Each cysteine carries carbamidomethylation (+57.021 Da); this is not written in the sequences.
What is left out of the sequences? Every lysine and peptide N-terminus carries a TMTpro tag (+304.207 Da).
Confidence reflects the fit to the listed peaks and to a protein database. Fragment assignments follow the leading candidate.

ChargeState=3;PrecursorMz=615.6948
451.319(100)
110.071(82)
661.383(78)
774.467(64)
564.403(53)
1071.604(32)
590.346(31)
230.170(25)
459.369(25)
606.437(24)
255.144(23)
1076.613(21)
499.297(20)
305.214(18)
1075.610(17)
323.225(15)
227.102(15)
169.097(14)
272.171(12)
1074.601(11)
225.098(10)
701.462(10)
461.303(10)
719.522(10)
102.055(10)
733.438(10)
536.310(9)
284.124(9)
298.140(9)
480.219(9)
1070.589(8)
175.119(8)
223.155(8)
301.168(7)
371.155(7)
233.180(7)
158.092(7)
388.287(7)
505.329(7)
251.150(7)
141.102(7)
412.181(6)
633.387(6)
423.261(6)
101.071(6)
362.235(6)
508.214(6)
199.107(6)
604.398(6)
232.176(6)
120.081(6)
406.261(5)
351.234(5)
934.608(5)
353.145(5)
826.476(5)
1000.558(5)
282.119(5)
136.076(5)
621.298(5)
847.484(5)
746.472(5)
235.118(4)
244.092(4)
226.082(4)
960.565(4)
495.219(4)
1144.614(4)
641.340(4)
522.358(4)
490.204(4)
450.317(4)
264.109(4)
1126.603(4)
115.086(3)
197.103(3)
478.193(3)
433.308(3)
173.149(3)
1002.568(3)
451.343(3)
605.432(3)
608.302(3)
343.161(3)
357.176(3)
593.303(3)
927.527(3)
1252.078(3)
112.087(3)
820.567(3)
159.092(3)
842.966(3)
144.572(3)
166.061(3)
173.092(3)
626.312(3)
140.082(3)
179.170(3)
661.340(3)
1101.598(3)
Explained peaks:
102.055 E immonium
110.071 H immonium
197.103 int SH-28
199.107 int PE-28
223.155 int HI-28
225.098 int SH
227.102 int PE
251.150 int HI
264.109 int GSH-18
282.119 int GSH
284.124 int PEG
305.214 intact tag
351.234 y3^2+
362.235 b1
371.155 int PEGS
423.261 y5^2+
433.308 a2
451.319 y1
461.303 b2
508.214 int PEGSH
536.310 y7^2+
564.403 y2
590.346 b3
621.298 int PEGSHI
633.387 a4
641.340 b10^2+
661.383 b4
701.462 y3
746.472 a5
774.467 b5
1000.558 b7
1071.604 y7
1126.603 b9-18
1144.614 b9
Candidates, best first: {"GVEAIPEGSHIK": "99%"}
Modifications: only the fixed ones | Calculated mass: 1844.0653 Da | Error: -1.5 ppm | Intensity explained: 58% | Backbone bonds with an ion: 9 of 11 | Protein match: Mesoderm induction early response protein 1 (MIER1, Q8N108) | Taxon: Homo sapiens | Order not fixed by the main ion series: P6-E7, G8-S9

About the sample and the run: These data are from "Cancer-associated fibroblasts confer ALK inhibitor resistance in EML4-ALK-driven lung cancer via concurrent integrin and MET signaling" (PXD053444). Biological source: Homo sapiens. Protease: trypsin. These are HCD spectra acquired on Q Exactive.